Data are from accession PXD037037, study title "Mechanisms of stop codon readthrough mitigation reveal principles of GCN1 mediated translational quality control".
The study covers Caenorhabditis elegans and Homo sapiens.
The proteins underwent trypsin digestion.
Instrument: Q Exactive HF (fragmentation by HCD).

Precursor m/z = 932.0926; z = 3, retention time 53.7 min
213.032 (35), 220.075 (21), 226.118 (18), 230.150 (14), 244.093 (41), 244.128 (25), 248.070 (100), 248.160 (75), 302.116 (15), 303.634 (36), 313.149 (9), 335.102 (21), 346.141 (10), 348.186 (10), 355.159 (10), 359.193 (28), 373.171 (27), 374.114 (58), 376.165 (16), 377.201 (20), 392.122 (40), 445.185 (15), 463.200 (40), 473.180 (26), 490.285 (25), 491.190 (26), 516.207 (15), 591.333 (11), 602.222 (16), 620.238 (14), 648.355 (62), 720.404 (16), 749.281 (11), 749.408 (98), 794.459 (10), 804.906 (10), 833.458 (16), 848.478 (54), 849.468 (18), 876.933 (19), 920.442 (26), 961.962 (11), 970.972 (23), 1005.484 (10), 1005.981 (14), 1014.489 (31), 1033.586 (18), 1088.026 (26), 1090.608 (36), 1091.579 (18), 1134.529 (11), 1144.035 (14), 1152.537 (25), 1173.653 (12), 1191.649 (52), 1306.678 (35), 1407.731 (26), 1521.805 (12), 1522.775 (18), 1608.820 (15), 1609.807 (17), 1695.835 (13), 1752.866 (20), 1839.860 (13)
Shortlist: {"SC(cam)SGVEFSTSGSSNTDTGK(cam)VTGTLETK": "probable"}
Modified residues: carbamidomethylation on C2 and carbamidomethylation on K19
Calculated monoisotopic mass: 2793.2611 Da
Mass error: -1.8 ppm
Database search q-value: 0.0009
Species: Homo sapiens
Precursor neutral mass: 2793.256 Da
Order not fixed by the main ion series: S1-C2, S13-N14, T26-K27
Fragment matches: 220.075 [a2] | 226.118 [internal SGV-H2O] | 230.150 [y2-H2O] | 244.128 [internal SGV] | 248.070 [b2] | 248.160 [y2] | 335.102 [b3] | 359.193 [y3-H2O] | 373.171 [internal SGVE] | 374.114 [b4-H2O] | 377.201 [y3] | 392.122 [b4] | 473.180 [b5-H2O] | 490.285 [y4] | 491.190 [b5] | 591.333 [y5] | 602.222 [b6-H2O] | 620.238 [b6] | 648.355 [y6] | 749.281 [b7-H2O] | 749.408 [y7] | 804.906 [y15 2+] | 848.478 [y8] | 876.933 [y17 2+] | 920.442 [y18 2+] | 961.962 [y19-H2O 2+] | 970.972 [y19 2+] | 1005.484 [y20-H2O 2+] | 1005.981 [y20-NH3 2+] | 1014.489 [y20 2+] | 1033.586 [y9] | 1088.026 [y21 2+] | 1090.608 [y10] | 1144.035 [y22-NH3 2+] | 1152.537 [y22 2+] | 1173.653 [y11-H2O] | 1191.649 [y11] | 1306.678 [y12] | 1407.731 [y13] | 1608.820 [y15] | 1695.835 [y16] | 1752.866 [y17]